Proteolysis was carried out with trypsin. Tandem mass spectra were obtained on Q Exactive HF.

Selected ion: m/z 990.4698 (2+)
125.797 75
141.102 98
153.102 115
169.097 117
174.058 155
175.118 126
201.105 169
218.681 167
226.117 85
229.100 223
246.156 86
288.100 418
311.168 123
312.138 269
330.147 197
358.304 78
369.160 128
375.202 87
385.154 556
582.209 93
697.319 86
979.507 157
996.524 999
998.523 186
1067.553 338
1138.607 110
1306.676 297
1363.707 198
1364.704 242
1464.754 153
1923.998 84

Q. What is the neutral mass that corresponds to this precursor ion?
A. Neutral mass: 1978.925 Da; formula: (m/z − 1.00728) × 2.

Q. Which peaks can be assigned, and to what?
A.
175.118 → y1 +R
246.156 → y2 +A
375.202 → y3 +E
996.524 → y8
1067.553 → y9 +A
1138.607 → y10 +A
1306.676 → y12 +PA
1363.707 → y13 +G
1464.754 → y14 +T
174.058 → b1 +(+42.01)-M
288.100 → b2 +N
385.154 → b3 +P
979.507 → y8-NH3
141.102 → int(PA-CO)
169.097 → int(PA)
201.105 → int(PM-CO)
226.117 → int(GPA)
229.100 → int(PM)
311.168 → int(PAAA)
312.138 → int(PMT-H2O)
330.147 → int(PMT)
1364.704 → y13 13C

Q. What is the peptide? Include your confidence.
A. (+42.01)-MNPMTGPAAAPPLWQEAR (90%)

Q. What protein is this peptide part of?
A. Pre-mRNA-processing protein prp40 (ALT_8220, A0AAN4PRD7, Aspergillus lentulus), residues 1 to 18 (not unique: other genes encoding it, 2).